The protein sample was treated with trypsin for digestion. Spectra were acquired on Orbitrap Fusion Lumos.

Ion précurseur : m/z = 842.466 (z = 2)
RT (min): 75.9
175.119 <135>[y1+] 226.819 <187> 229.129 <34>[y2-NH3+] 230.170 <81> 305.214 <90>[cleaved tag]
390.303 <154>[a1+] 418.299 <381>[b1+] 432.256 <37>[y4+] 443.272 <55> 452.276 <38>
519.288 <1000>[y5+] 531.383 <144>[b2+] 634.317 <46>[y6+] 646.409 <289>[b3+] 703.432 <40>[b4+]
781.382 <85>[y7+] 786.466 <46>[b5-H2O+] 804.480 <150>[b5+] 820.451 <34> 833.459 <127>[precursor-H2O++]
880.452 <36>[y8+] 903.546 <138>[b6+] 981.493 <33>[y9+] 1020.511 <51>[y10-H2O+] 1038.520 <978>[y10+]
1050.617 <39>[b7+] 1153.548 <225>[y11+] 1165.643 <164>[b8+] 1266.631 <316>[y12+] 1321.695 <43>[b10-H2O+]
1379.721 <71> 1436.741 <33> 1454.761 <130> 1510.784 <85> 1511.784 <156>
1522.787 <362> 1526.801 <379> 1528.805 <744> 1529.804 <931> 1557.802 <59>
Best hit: [+304.2071]-LIDGTVFDSSVAR - 0.99
Elemental formula: C68[13C]7H123N17[15N]2O24 | Calculated mass: 1682.9164 Da | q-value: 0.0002 | Precursor neutral mass: 1682.917 Da